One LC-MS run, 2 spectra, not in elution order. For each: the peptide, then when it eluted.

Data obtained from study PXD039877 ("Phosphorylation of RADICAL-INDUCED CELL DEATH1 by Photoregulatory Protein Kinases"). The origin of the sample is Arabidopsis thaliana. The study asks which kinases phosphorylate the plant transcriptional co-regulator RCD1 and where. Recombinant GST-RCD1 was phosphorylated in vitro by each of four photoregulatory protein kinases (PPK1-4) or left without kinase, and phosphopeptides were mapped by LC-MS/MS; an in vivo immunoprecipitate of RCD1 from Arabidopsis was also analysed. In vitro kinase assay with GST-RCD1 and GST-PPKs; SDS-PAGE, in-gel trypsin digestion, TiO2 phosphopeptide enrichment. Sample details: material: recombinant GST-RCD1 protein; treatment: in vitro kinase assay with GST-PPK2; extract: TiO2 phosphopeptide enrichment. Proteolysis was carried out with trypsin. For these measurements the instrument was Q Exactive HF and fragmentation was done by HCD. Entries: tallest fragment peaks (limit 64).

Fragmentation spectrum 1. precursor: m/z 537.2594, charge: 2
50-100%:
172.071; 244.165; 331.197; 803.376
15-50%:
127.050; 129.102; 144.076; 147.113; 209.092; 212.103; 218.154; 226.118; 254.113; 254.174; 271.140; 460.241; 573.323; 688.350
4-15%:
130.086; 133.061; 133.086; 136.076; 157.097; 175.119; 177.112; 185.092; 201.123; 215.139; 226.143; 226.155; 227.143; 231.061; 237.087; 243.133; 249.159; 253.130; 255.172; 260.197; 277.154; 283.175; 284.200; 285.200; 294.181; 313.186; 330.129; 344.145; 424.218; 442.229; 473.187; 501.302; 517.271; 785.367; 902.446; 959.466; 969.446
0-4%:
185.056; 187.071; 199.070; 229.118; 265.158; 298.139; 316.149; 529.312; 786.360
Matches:
1) NGVDDIESPK (prob. 99%)
Matched peaks:
| m/z | ion |
|---|---|
| 129.102 | y1-H2O+ |
| 130.086 | y1-NH3+ |
| 144.076 | a2+ |
| 147.113 | y1+ |
| 157.097 | GV internal |
| 172.071 | b2+ |
| 185.092 | SP internal |
| 201.123 | DI-CO internal |
| 215.139 | IE-CO internal |
| 226.155 | y2-H2O+ |
| 229.118 | DI internal |
| 231.061 | DD internal |
| 243.133 | IE internal |
| 244.165 | y2+ |
| 253.130 | b3-H2O+ |
| 254.113 | b3-NH3+ |
| 271.140 | b3+ |
| 313.186 | y3-H2O+ |
| 330.129 | VDD internal |
| 331.197 | y3+ |
| 344.145 | DDI internal |
| 442.229 | y4-H2O+ |
| 460.241 | y4+ |
| 473.187 | DDIE internal |
| 573.323 | y5+ |
| 688.350 | y6+ |
| 785.367 | y7-H2O+ |
| 803.376 | y7+ |
| 902.446 | y8+ |
| 959.466 | y9+ |
Retention time: 8.1 min

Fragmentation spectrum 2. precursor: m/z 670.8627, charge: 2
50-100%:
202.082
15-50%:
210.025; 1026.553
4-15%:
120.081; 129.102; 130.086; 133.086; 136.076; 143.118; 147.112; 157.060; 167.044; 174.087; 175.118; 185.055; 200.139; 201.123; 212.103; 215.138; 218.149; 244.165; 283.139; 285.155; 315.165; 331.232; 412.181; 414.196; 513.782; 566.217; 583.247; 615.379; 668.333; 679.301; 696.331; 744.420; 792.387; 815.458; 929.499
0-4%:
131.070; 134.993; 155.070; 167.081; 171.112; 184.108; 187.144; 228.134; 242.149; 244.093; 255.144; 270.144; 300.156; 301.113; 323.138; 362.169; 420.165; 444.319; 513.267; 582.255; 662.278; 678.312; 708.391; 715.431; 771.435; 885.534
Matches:
1) SNLPNAEGNLIAK (prob. 99%)
Matched peaks:
| m/z | ion |
|---|---|
| 129.102 | y1-H2O+ |
| 130.086 | y1-NH3+ |
| 147.112 | y1+ |
| 174.087 | a2+ |
| 184.108 | PN-CO internal |
| 185.055 | b2-NH3+ |
| 200.139 | y2-H2O+ |
| 201.123 | y2-NH3+ |
| 202.082 | b2+ |
| 212.103 | PN internal |
| 218.149 | y2+ |
| 228.134 | NL internal |
| 283.139 | PNA internal |
| 285.155 | GNL internal |
| 301.113 | EGN internal |
| 315.165 | b3+ |
| 331.232 | y3+ |
| 412.181 | PNAE internal |
| 414.196 | EGNL internal |
| 444.319 | y4+ |
| 513.782 | y10++ |
| 583.247 | PNAEGN internal |
| 615.379 | y6+ |
| 744.420 | y7+ |
| 815.458 | y8+ |
| 929.499 | y9+ |
| 1026.553 | y10+ |
Retention time: 9.8 min